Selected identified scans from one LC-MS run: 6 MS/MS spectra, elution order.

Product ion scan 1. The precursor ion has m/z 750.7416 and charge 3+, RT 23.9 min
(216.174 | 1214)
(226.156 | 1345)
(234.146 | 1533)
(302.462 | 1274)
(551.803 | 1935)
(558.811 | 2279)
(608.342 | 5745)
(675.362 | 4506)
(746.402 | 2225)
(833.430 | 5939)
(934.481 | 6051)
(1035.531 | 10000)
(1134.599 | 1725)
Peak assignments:
  226.156 int(PK)
  234.146 y2+
  558.811 b11++
  608.342 b12++
  675.362 y7+
  746.402 y8+
  833.430 y9+
  934.481 y10+
  1035.531 y11+
  1134.599 y12+
ID: IPKHEKPGSAAVTTSAGEAIASK, 0.90
Order taken from the database: I1-A11, G17-A21, S22-K23

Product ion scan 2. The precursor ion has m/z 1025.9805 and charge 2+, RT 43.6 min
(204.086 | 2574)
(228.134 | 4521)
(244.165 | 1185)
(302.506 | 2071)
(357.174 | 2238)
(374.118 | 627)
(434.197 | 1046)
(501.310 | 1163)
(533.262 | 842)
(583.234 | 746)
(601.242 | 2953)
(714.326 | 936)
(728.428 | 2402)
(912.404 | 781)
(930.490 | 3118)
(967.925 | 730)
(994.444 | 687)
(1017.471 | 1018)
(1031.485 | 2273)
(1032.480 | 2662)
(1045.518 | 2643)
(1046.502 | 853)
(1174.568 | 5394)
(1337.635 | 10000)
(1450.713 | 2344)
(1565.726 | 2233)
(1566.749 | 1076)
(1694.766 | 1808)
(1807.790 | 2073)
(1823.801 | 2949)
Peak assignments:
  228.134 b2+
  244.165 y2+
  357.174 b3+
  374.118 int(EED)
  501.310 y4+
  583.234 b5-H2O+
  601.242 b5+
  714.326 b6+
  728.428 y6+
  912.404 y15++
  930.490 y8+
  967.925 y16-NH3++
  1017.471 precursor-NH3++
  1045.518 y9+
  1174.568 y10+
  1337.635 y11+
  1450.713 y12+
  1565.726 y13+
  1694.766 y14+
  1807.790 b15+
  1823.801 y15+
ID: VQEEDIYEDSDNLTRPK, 0.99
Order taken from the database: V1-Q2, S10-D11, N12-L13, T14-R15, P16-K17

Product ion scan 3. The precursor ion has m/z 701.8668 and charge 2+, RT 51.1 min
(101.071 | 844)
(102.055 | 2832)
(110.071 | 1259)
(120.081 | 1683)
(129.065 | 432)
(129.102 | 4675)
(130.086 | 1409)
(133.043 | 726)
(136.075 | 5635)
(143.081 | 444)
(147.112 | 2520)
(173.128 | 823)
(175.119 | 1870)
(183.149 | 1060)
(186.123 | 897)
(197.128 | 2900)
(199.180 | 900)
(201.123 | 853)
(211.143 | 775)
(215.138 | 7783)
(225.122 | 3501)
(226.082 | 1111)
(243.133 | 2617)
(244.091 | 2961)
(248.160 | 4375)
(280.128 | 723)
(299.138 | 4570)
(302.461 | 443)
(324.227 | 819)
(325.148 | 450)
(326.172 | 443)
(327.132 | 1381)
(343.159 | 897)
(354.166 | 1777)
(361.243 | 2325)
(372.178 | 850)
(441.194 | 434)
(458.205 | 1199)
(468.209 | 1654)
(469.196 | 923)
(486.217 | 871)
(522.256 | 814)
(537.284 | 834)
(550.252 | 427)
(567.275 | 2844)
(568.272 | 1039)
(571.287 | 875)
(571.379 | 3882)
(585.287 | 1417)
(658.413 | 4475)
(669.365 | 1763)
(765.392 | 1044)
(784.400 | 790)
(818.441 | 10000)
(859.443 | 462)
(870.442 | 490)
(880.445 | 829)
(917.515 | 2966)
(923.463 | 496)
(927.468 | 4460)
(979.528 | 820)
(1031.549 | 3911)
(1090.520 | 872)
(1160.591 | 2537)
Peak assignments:
  102.055 a1+
  129.102 y1-H2O+
  130.086 y1-NH3+
  133.043 immonium C(cam)
  147.112 y1+
  183.149 int(PI-CO)
  211.143 int(PI)
  215.138 a2+
  225.122 b2-H2O+
  226.082 int(EN-H2O)
  243.133 b2+
  244.091 int(EN)
  248.160 y2+
  324.227 int(PII)
  325.148 int(ENV-H2O)
  343.159 int(ENV)
  354.166 b3-H2O+
  361.243 y3+
  372.178 b3+
  458.205 int(C(cam)SPI)
  468.209 b4-H2O+
  469.196 b4-NH3+
  486.217 b4+
  567.275 b5-H2O+
  571.379 y5+
  585.287 b5+
  658.413 y6+
  818.441 y7+
  917.515 y8+
  1031.549 y9+
  1160.591 y10+
ID: ELENVC(cam)SPIITK, 0.99
Order taken from the database: E1-L2, P8-I9

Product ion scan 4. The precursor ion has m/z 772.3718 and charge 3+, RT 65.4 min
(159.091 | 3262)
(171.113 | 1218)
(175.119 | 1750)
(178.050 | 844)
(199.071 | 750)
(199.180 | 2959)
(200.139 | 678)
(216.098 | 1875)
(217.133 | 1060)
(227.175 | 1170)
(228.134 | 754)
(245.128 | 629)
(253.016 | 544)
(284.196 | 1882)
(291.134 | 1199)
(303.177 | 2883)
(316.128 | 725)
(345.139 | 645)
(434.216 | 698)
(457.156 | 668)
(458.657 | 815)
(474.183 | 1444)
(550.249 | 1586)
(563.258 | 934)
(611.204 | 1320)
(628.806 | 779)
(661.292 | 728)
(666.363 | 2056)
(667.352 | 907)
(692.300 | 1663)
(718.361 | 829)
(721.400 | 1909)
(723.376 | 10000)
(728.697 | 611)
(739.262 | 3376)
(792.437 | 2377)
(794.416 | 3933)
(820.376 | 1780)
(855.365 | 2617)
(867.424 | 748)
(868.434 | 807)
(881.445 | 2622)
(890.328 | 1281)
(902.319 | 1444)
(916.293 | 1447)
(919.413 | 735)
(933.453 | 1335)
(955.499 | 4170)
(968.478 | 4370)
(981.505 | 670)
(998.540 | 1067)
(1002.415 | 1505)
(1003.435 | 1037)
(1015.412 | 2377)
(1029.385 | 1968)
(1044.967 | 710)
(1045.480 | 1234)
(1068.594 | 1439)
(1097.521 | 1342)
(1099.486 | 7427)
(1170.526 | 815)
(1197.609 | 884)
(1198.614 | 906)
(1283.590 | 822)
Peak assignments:
  175.119 y1+
  199.180 a2+
  227.175 b2+
  434.216 y3+
  550.249 y8++
  563.258 y4+
  692.300 y5+
  855.365 y6+
  998.540 b9+
  1044.967 y17++
  1099.486 y8+
  1170.526 y9+
  1198.614 b11-H2O+
ID: LLDTIKAENM(ox)APFYEEVC(cam)R, 0.99
Order taken from the database: D3-N9, P12-F13, V17-C18

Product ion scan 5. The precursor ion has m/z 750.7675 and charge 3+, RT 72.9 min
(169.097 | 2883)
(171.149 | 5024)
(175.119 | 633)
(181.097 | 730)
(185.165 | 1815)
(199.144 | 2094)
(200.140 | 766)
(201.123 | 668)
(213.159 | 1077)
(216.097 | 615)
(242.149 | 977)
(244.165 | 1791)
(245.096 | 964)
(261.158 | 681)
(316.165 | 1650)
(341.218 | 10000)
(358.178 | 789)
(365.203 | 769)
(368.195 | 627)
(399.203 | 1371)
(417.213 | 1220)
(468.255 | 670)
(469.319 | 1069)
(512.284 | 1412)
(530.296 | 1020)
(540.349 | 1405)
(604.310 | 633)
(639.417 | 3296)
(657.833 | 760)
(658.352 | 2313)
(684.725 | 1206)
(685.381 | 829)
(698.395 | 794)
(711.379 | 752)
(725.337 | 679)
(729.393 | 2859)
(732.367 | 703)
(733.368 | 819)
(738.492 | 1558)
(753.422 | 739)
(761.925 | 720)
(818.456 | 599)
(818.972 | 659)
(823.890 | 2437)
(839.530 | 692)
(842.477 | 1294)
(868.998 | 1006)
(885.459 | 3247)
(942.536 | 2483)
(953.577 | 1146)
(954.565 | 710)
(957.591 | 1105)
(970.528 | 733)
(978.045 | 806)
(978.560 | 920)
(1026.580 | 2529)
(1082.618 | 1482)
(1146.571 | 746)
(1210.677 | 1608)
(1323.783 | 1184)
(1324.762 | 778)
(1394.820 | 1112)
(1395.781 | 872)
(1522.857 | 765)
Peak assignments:
  169.097 int(PA)
  171.149 a2+
  199.144 b2+
  200.140 int(AK)
  201.123 int(TV)
  216.097 int(NT)
  242.149 int(IQ)
  244.165 y2+
  316.165 int(PAF)
  341.218 y3+
  417.213 int(PAFT)
  469.319 y4+
  530.296 int(PAFTI)
  540.349 y5+
  639.417 y6+
  658.352 int(PAFTIQ)
  684.725 y19+++
  738.492 y7+
  753.422 y14-NH3++
  761.925 y14++
  839.530 y8+
  868.998 y16++
  942.536 y17++
  953.577 y9+
  978.045 y18++
  1026.580 y19++
  1082.618 y10+
  1210.677 y11+
  1522.857 y14+
ID: VVPAFTIQALQENTVVAKPPK, 0.99
Order taken from the database: T6-I7, Q8-L10, P20-K21

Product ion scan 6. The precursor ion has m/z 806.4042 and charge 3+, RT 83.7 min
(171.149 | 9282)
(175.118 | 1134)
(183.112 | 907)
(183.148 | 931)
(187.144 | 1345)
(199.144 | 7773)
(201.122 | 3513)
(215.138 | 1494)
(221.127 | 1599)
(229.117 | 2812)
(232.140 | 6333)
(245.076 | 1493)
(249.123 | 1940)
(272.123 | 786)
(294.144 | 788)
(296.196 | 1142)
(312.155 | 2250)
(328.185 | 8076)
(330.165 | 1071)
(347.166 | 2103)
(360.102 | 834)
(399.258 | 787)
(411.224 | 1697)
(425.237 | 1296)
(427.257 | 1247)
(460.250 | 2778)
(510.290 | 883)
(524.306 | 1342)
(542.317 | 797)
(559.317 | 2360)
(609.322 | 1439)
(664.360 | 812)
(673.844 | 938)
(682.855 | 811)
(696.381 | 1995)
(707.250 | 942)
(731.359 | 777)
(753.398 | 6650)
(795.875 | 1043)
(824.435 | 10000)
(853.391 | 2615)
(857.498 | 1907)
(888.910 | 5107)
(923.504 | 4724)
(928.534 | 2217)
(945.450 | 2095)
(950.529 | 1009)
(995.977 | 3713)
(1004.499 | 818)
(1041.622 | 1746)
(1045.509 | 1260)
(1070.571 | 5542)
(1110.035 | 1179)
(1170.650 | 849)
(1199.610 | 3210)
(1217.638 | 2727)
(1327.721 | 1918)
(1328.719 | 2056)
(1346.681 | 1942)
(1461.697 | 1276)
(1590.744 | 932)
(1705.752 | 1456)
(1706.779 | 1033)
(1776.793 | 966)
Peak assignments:
  171.149 a2+
  175.118 y1+
  183.112 int(VT-H2O)
  187.144 int(TL-CO)
  199.144 b2+
  201.122 int(VT)
  215.138 int(TL)
  229.117 int(VE)
  232.140 y2+
  245.076 int(DE)
  312.155 int(EVT-H2O)
  328.185 b3+
  330.165 int(EVT)
  347.166 y3+
  360.102 int(DED)
  399.258 a4+
  427.257 b4+
  460.250 y4+
  510.290 b5-H2O+
  559.317 y5+
  673.844 y12++
  696.381 y6+
  731.359 y13++
  753.398 y7+
  795.875 y14++
  824.435 y8+
  853.391 y15++
  888.910 y16++
  923.504 y9+
  945.450 y17++
  995.977 y18++
  1045.509 y19++
  1070.571 y10+
  1110.035 y20++
  1199.610 y11+
  1346.681 y12+
  1461.697 y13+
  1590.744 y14+
ID: VVEVTLADEDFEFVAGHVIDGR, 0.99
Order taken from the database: none

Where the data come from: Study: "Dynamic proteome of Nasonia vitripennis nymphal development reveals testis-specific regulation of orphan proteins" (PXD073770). The sample under study is from Nasonia vitripennis. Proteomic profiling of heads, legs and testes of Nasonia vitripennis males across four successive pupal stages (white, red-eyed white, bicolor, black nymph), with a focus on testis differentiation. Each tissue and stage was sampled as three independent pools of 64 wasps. Protein digestion was performed with trypsin. Instrument = Q Exactive HF.